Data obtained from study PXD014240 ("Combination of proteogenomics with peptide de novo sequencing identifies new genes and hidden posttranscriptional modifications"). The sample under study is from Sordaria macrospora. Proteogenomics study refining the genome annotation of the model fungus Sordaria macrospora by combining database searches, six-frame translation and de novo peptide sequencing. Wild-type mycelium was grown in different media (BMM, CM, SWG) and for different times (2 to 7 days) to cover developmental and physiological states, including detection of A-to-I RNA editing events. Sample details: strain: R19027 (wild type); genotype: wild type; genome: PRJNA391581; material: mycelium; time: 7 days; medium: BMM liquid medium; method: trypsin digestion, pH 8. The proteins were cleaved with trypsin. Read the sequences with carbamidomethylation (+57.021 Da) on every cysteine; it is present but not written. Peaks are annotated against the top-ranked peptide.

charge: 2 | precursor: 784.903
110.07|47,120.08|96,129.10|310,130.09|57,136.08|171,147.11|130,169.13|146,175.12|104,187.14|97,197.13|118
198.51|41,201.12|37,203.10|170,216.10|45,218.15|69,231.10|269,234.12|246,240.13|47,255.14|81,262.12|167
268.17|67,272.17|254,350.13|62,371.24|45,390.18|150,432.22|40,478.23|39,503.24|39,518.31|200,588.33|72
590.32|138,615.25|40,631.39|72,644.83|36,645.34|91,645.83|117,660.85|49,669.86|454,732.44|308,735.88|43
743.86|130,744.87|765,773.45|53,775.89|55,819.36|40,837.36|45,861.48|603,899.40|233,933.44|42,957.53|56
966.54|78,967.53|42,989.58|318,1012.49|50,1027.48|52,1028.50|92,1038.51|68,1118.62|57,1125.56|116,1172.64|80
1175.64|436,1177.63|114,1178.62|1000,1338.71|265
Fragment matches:
175.12 → y1 +R
272.17 → y2 +P
371.24 → y3 +V
518.31 → y4 +F
631.39 → y5 +I
732.44 → y6 +T
861.48 → y7 +E
989.58 → y8 +K
1118.62 → y9 +E
1175.64 → y10 +G
588.33 → y10^2
1338.71 → y11 +Y
669.86 → y11^2
231.10 → b2 +TE
837.36 → b7
255.14 → y2-17
660.85 → y11-18^2
203.10 → a2
775.89 → p-18^2
169.13 → internal VP-28
197.13 → internal VP
350.13 → internal EYG
478.23 → internal YGEK
120.08 → imm F
136.08 → imm Y
Assignment: TEYGEKETIFVPR, 99%
PTMs: none | Elemental formula: C71H109N17O23 | Share of listed intensity explained: 47% | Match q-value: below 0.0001 | Protein match: Protein PBDC1 homolog (SMACR_08614, A0A8S8ZHK7) | Species: Sordaria macrospora | Observed mass: 1567.791 Da